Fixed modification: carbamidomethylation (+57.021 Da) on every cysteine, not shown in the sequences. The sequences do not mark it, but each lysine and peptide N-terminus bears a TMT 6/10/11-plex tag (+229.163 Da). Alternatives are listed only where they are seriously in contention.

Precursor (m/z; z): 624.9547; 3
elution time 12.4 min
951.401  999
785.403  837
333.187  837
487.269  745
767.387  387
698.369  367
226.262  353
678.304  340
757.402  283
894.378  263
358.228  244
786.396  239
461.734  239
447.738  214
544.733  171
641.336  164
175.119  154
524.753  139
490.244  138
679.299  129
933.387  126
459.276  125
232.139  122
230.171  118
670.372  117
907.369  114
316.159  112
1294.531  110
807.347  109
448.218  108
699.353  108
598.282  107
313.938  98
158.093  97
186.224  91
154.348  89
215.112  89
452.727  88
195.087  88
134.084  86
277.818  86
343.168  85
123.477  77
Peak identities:
- 158.093: y_1-NH3
- 175.119: y_1
- 195.087: internal-HG
- 215.112: y_2-NH3
- 230.171: cleaved tag
- 232.139: y_2
- 316.159: y_3-NH3
- 333.187: y_3
- 358.228: b_1
- 448.218: y_4
- 452.727: b_7-H2O++
- 459.276: a_2
- 461.734: b_7++
- 487.269: b_2
- 490.244: b_8++
- 524.753: b_9-H2O++
- 544.733: y_10++
- 598.282: b_10++
- 641.336: b_4
- 670.372: a_5
- 678.304: y_6
- 698.369: b_5
- 757.402: a_6
- 767.387: b_6-H2O
- 785.403: b_6
- 807.347: y_7
- 894.378: y_8
- 933.387: y_9-H2O
- 951.401: y_9
Proposed peptides:
1. QEPGGSHGSETEDTGR, 99%
PTMs: only the fixed ones
Elemental formula: C71[13C]4H118N23[15N]O32
Bond coverage: 13 of 15
Protein match: G patch domain-containing protein 8 (GPATCH8, Q9UKJ3)
Neutral mass: 1871.842 Da
Residues the ladder does not order: P3-G4, T11-E12

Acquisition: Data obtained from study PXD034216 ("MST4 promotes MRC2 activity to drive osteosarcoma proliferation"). The origin of the sample is Homo sapiens. Experimental condition: strain: SaOS-2; material: osteosarcoma cells; tmt mix: MST4 overexpression and empty vector control, three replicates each. Protease: trypsin. Precursors were fragmented using HCD; instrument: Orbitrap Fusion.